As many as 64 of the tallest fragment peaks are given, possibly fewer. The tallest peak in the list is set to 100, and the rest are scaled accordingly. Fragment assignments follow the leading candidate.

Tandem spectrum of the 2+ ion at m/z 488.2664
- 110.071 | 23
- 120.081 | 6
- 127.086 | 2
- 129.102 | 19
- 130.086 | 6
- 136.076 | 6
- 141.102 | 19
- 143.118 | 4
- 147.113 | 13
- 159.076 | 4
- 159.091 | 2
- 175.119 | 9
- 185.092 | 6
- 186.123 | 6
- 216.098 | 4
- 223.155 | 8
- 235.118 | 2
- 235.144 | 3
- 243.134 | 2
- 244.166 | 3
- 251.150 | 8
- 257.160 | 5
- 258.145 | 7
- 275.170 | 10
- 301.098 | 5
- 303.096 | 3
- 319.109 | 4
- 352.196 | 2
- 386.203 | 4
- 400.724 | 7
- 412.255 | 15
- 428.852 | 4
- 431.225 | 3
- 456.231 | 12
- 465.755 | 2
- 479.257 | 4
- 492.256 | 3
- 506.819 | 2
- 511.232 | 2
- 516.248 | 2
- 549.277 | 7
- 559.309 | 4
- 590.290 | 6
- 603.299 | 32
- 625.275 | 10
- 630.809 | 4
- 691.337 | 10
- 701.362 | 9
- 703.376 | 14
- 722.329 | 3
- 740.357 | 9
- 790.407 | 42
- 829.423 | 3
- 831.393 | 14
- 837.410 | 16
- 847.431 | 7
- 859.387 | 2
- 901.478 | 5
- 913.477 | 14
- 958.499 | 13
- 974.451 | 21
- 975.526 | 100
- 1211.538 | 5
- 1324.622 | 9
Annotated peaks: 147.113 y1 +K, 275.170 y2 +Q, 590.290 y4 +WE, 703.376 y5 +L, 352.196 y5(2+), 790.407 y6 +S, 701.362 b5, 829.423 b6 +Q, 129.102 y1-18, 130.086 y1-17, 257.160 y2-18, 258.145 y2-17, 386.203 y3-18, 479.257 precursor-18(2+), 975.526 precursor, 516.248 SLWE internal, 159.091 Imm-W
Ranked matches:
1) K(cam)SLWEQK, weak
2) (cam)-KSLWEQK, very weak
Source protein: Lymphocyte-specific protein 1 (LSP1, P33241)
Observed mass: 974.518 Da

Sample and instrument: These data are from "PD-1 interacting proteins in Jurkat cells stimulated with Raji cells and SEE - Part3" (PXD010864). Origin (species): Homo sapiens. Sample details: strain: Jurkat T cells with Raji B cells; material: cell lysate; extract: Strep-Tactin affinity purification of PD-1 complexes. enzyme=trypsin. The mass spectrometer used for acquisition was Orbitrap Fusion Lumos. Fragment m/z values are singly charged equivalents where a charge could be assigned, and as recorded otherwise.